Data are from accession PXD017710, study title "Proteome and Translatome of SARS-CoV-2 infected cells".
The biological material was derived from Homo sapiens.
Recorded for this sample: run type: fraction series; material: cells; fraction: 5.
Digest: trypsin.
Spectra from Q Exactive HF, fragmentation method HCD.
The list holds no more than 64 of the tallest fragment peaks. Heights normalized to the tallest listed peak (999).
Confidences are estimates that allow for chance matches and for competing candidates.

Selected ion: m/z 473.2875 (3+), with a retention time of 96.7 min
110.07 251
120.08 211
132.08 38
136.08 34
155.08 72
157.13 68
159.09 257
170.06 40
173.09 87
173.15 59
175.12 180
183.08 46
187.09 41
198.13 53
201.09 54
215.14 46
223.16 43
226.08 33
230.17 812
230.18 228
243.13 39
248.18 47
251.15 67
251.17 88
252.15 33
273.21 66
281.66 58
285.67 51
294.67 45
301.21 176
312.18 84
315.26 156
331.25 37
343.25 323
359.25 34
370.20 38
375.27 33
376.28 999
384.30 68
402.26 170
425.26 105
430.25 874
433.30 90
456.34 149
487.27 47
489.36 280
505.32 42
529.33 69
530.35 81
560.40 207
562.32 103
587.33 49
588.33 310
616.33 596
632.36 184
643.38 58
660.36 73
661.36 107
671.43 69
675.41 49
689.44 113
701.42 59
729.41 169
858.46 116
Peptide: (tmt)-AEWIEAIK(tmt) (confidence 0.99)
Mods: a TMT 6/10/11-plex tag on the N-terminus and a TMT 6/10/11-plex tag on K8; Formula: C61[13C]8H110N12[15N]2O17; Error: +1.7 ppm; Share of listed intensity explained: 60%; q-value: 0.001; Source protein: Pleckstrin-2 (PLEK2, Q9NYT0); Taxon: Homo sapiens; Observed mass: 1416.841 Da; Order not fixed by the main ion series: none
Fragment annotation:
110.07 251 n/a
120.08 211 n/a
132.08 38 n/a
136.08 34 n/a
155.08 72 n/a
157.13 68 n/a
159.09 257 Imm-W
170.06 40 n/a
173.09 87 int(EA-CO)
173.15 59 n/a
175.12 180 n/a
183.08 46 int(EA-H2O)
187.09 41 n/a
198.13 53 n/a
201.09 54 int(EA)
215.14 46 int(IE-CO)
223.16 43 n/a
226.08 33 n/a
230.17 812 whole tag
230.18 228 n/a
243.13 39 int(IE)
248.18 47 n/a
251.15 67 n/a
251.17 88 n/a
252.15 33 n/a
273.21 66 a1
281.66 58 n/a
285.67 51 n/a
294.67 45 n/a
301.21 176 b1
312.18 84 n/a
315.26 156 n/a
331.25 37 n/a
343.25 323 n/a
359.25 34 y1-NH3
370.20 38 n/a
375.27 33 n/a
376.28 999 y1
384.30 68 n/a
402.26 170 a2
425.26 105 n/a
430.25 874 b2
433.30 90 n/a
456.34 149 n/a
487.27 47 n/a
489.36 280 y2
505.32 42 n/a
529.33 69 n/a
530.35 81 n/a
560.40 207 y3
562.32 103 n/a
587.33 49 n/a
588.33 310 a3
616.33 596 b3
632.36 184 n/a
643.38 58 n/a
660.36 73 n/a
661.36 107 n/a
671.43 69 y4-H2O
675.41 49 n/a
689.44 113 y4
701.42 59 a4
729.41 169 b4
858.46 116 b5